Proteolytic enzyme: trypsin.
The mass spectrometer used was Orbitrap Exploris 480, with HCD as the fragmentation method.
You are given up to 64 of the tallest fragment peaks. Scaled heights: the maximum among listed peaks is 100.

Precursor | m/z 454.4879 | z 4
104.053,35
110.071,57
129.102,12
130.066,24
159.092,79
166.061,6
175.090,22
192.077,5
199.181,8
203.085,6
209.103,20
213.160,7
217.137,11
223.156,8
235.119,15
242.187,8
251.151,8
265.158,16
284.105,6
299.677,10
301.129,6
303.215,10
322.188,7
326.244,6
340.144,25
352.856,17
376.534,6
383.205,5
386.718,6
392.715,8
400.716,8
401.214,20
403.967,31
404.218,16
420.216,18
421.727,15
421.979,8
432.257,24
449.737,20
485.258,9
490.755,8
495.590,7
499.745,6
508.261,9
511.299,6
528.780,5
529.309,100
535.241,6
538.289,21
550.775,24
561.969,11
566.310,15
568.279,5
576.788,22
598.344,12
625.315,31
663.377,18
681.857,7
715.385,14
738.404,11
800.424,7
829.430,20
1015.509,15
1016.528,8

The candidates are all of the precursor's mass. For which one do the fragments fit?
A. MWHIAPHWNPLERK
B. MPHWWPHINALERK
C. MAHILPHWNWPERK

Candidate C.

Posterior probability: 0.99
Fragment ions:
imm M 104.053
imm H 110.071
y1-H2O 129.102
imm W 159.092
a2 175.090
b2 203.085
int AH 209.103
int HI-CO 223.156
int PH 235.119
int HI 251.151
y4++ 265.158
int WN 301.129
y2 303.215
int AHI 322.188
b3 340.144
int PER 383.205
b7++ 400.716
y12++++ 403.967
y12++++ isotope 404.218
y13++++ 421.727
y13++++ isotope 421.979
y3 432.257
y7-NH3++ 499.745
y7++ 508.261
y4-H2O 511.299
y4 529.309
int PHWN 535.241
y12+++ 538.289
b9++ 550.775
y13+++ 561.969
b5 566.310
y8-NH3++ 568.279
y8++ 576.788
y9++ 625.315
y10++ 681.857
y5 715.385
y11++ 738.404
b7 800.424
y6 829.430
y7 1015.509